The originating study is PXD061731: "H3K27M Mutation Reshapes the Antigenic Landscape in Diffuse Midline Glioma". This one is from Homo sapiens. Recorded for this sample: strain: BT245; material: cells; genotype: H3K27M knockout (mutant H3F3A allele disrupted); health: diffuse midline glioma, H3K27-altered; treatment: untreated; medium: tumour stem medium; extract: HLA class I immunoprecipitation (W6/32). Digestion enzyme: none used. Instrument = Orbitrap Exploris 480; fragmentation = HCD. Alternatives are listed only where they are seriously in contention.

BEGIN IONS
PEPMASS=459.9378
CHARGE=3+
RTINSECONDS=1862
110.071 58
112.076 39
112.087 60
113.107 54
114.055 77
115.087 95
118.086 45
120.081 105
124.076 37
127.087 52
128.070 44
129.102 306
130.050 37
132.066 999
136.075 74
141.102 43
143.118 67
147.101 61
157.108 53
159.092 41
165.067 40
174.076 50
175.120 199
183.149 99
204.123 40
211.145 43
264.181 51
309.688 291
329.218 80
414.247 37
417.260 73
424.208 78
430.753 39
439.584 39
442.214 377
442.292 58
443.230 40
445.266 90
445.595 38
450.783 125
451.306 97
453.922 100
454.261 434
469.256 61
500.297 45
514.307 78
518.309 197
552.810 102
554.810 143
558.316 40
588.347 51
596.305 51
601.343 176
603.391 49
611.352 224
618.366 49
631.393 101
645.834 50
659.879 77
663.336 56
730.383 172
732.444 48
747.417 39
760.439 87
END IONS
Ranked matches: {"RIFTIESTRVR": "almost certain"}
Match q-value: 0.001
Residues whose order the peaks leave open: S7-R9
Peak identities: 175.12 y1, 618.37 y5, 309.69 y5++, 747.42 y6, 430.75 y7++, 554.81 y9++, 611.35 y10++, 417.26 b3, 518.31 b4, 631.39 b5, 760.44 b6, 552.81 b9++, 157.11 y1-H2O, 514.31 y4-NH3, 601.34 y5-NH3, 730.38 y6-NH3, 127.09 b2-NH3++, 500.30 b4-H2O, 732.44 a6, 454.26 precursor-NH3+++, 112.09 immonium R-NH3, 120.08 immonium F